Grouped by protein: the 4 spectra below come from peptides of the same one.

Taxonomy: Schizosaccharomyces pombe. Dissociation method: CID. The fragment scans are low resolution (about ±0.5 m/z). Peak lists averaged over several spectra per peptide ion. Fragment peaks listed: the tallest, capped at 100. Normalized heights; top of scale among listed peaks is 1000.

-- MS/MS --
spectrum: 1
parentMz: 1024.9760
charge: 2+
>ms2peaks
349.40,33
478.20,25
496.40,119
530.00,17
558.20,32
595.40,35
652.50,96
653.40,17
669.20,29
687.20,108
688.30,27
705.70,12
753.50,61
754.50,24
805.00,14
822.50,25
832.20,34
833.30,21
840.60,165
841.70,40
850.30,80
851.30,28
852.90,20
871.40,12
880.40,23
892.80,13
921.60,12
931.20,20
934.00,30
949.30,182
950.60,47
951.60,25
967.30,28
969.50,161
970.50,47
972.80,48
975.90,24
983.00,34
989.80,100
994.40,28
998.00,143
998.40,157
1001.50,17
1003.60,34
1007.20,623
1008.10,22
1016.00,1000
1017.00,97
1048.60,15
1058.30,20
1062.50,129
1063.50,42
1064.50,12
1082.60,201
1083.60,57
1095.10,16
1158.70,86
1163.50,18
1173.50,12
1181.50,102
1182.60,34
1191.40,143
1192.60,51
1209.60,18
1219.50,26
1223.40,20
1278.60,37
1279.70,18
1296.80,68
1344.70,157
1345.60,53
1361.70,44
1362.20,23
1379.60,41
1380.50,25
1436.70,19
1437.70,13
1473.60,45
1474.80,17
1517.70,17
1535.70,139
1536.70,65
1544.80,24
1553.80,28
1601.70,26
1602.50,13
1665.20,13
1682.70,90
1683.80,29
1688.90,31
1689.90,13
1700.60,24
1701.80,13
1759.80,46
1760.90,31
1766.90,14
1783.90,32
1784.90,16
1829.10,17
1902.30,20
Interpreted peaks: y3 349.40, y4-H2O 478.20, y4 496.40, y5 595.40, y6 652.50, y6 isotope 653.40, b7-H2O 687.20, b7-H2O isotope 688.30, y7 753.50, y7 isotope 754.50, y8-H2O 822.50, y8 840.60, y8 isotope 841.70, b8-H2O 850.30, b8-H2O isotope 851.30, y9 969.50, y9 isotope 970.50, parent-H2O++ 1016.00, b10-H2O 1062.50, b10-H2O isotope 1063.50, y10 1082.60, y10 isotope 1083.60, y11 1181.50, y11 isotope 1182.60, b12-H2O 1278.60, b12-H2O isotope 1279.70, b12 1296.80, y12 1344.70, y12 isotope 1345.60, b13-H2O 1379.60, b13-H2O isotope 1380.50, b15-H2O 1535.70, b15-H2O isotope 1536.70, b15 1553.80, b16-H2O 1682.70, b16-H2O isotope 1683.80, b17-H2O 1783.90, b17-H2O isotope 1784.90
Assignment: WSTSGADYVIESTGVFTTQ 99%

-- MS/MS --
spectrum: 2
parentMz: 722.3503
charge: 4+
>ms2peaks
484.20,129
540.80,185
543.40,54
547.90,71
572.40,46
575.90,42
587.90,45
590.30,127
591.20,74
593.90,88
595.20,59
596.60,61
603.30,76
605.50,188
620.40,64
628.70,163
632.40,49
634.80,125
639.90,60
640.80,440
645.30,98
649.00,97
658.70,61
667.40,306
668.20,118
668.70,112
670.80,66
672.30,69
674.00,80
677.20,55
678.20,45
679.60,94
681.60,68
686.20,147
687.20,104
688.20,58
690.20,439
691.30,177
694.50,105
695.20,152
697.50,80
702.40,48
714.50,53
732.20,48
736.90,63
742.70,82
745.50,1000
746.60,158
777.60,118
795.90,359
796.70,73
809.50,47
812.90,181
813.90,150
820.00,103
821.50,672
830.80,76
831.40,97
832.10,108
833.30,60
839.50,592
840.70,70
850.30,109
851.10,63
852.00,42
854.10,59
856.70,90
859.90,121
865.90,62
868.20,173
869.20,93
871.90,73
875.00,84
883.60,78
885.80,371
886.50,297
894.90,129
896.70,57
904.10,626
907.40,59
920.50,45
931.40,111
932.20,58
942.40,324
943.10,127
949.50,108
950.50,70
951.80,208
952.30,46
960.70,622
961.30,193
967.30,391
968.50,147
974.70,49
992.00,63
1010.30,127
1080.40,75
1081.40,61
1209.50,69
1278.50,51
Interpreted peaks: b6 590.30, y11++ 593.90, y18+++ 640.80, y12++ 667.40, y19+++ 674.00, y14++ 745.50, b15++ 777.60, y15++ 795.90, y16++ 839.50, b8-H2O 850.30, b8 868.20, b8 isotope 869.20, y17++ 904.10, b18-H2O++ 943.10, b9-H2O 949.50, b9-H2O isotope 950.50, y18++ 960.70, b9 967.30, y19++ 1010.30, b11 1209.50
Assignment: WSTSGADYVIESTGVFTTQETASAHLK 99%

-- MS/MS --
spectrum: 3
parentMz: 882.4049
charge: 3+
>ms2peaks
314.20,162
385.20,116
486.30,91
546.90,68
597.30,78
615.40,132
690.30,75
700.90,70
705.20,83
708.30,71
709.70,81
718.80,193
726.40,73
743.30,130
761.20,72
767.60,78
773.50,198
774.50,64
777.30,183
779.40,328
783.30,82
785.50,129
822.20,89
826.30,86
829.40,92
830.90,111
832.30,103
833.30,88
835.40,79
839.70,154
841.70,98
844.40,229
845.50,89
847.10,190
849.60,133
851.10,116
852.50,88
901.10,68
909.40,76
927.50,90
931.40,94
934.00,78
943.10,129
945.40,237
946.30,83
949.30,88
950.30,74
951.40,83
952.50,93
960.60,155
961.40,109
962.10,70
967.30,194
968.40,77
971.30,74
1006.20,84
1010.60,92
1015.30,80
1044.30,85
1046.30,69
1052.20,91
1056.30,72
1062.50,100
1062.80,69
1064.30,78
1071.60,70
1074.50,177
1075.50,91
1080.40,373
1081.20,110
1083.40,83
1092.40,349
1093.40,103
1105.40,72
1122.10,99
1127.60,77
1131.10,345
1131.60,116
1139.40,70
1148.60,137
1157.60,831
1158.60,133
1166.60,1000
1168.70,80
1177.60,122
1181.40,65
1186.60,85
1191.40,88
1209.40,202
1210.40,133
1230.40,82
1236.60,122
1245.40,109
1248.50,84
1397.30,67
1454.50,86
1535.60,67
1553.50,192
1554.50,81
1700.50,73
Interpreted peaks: y3 314.20, y4 385.20, y5 486.30, y10++ 546.90, y6-H2O 597.30, y6 615.40, b13-H2O++ 690.30, b7 705.20, y14++ or b14-H2O++ 718.80, y7 743.30, b15++ 777.30, y15++ 783.30, y8-H2O 826.30, y16++ 839.70, y8 844.40, y8 isotope 845.50, b16++ 851.10, b18-H2O++ 943.10, y9 945.40, y9 isotope 946.30, b9-H2O 949.30, y18-H2O++ 962.10, b9 967.30, b9 isotope 968.40, y18++ 971.30, b10-H2O 1062.50, y20++ 1064.30, b20-H2O++ 1071.60, y10-H2O 1074.50, y10-H2O isotope 1075.50, b10 or b20++ 1080.40, y10 1092.40, y10 isotope 1093.40, b21-H2O++ 1122.10, b21++ 1131.10, b22-H2O++ 1157.60, b22++ 1166.60, a11 1181.40, y23++ 1186.60, y11 or b11-H2O 1191.40, b11 1209.40, b11 isotope 1210.40, b24-H2O++ 1236.60, b24++ 1245.40, y12 1248.50, b14 1454.50, b15-H2O 1535.60, b15 1553.50, b15 isotope 1554.50
Assignment: WSTSGADYVIESTGVFTTQETASAH 99%

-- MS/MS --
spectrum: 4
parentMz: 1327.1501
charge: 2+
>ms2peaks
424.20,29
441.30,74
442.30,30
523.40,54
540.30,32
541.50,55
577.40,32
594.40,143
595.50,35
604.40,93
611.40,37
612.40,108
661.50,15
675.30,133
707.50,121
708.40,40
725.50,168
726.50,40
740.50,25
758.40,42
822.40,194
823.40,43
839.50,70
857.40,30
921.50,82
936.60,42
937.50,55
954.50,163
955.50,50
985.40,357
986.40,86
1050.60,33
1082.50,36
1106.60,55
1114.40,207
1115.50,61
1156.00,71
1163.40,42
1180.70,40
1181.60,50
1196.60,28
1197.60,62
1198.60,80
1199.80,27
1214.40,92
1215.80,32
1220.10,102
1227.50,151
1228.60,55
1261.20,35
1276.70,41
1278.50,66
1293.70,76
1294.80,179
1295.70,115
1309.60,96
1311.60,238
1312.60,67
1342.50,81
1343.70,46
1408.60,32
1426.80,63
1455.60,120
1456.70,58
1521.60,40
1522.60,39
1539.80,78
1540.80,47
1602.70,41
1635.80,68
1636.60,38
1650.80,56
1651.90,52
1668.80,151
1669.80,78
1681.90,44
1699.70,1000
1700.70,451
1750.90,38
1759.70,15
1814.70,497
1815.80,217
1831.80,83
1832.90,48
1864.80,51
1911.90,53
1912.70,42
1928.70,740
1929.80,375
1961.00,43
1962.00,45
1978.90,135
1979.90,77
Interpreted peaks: y3 441.30, b5-H2O 523.40, b6-H2O 594.40, b6-H2O isotope 595.50, y4 604.40, b6 612.40, y5 675.30, b7-H2O 707.50, b7 725.50, b7 isotope 726.50, b8-NH3 or y6 822.40, b8 839.50, b9-H2O 936.60, b9-NH3 937.50, b9 954.50, b9 isotope 955.50, y7 985.40, y7 isotope 986.40, y18++ 1106.60, y8 1114.40, y8 isotope 1115.50, y19++ 1156.00, b11-NH3 1181.60, b11 1198.60, y20++ 1220.10, y9 1227.50, y9 isotope 1228.60, y21++ 1276.70, b12-H2O 1293.70, b12-NH3 1294.80, b12-NH3 isotope 1295.70, b12 1311.60, b12 isotope 1312.60, y10 1342.50, y10 isotope 1343.70, b13 1426.80, y11 1455.60, y11 isotope 1456.70, b14 1539.80, b14 isotope 1540.80, y12 1602.70, b15-H2O 1650.80, b15 1668.80, b15 isotope 1669.80, y13 1699.70, y13 isotope 1700.70, y14 1814.70, y14 isotope 1815.80, b16 1831.80, b16 isotope 1832.90, y15 1928.70, y15 isotope 1929.80, b17-H2O 1961.00, b17 1978.90, b17 isotope 1979.90
Assignment: TIQVVAINDPFIDLEYM[+15.9949]AYM[+15.9949]FK 99%

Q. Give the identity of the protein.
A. Glyceraldehyde-3-phosphate dehydrogenase 1 (tdh1, P78958).

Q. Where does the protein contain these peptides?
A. TIQVVAINDPFIDLEYMAYMFK (27-48), WSTSGADYVIESTGVFTTQ (87-105), WSTSGADYVIESTGVFTTQETASAH (87-111), WSTSGADYVIESTGVFTTQETASAHLK (87-113).

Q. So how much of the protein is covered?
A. They cover 49 of 336 residues (15%).